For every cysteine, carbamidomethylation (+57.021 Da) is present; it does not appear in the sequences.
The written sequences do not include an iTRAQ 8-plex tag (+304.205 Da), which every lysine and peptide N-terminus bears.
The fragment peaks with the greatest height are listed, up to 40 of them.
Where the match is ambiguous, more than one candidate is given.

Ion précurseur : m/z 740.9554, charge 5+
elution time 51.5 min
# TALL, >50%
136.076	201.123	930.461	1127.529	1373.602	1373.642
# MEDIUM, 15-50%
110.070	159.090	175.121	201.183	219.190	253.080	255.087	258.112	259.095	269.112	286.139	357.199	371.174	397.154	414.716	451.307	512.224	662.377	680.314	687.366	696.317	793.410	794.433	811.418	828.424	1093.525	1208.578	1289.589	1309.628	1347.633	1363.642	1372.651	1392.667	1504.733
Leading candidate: RHDDSPDYTIFVGDLAADVTDYHLQETFR (0.90)
Theoretical neutral mass: 3699.7748 Da
Precursor error: -9.2 ppm
Intensity explained: 52%
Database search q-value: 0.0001
From protein: RRM domain-containing protein (Ahy_A01g000809, A0A445ELG4)
Position in protein: 153-181
Organism: Arachis hypogaea
Residues whose order the peaks leave open: R1-D3, S5-D7, Y8-T9, F11-V19, L24-F28
Assignments: y1 +R = 175.121, y6 = 793.410, y7 +H = 930.461, y8 +Y = 1093.525, y9 +D = 1208.578, y10 +T = 1309.628, b3^2 +RHD = 357.199, b4 +D = 828.424, b4^2 = 414.716, b7 +SPD = 1127.529, b9^2 +YT = 696.317, b10 +I = 1504.733, b9-H2O = 1373.642, VT internal = 201.123, GDL internal = 286.139, imm H = 110.070, imm Y = 136.076

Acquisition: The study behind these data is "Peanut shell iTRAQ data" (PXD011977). The analysed material came from Arachis hypogaea. Recorded for this sample: run type: fraction series; material: shell; extract: high-pH reversed-phase peptide fraction; itraq channels: mixed treatment conditions. Digestion of the proteins employed trypsin. For these measurements the instrument was TripleTOF 5600.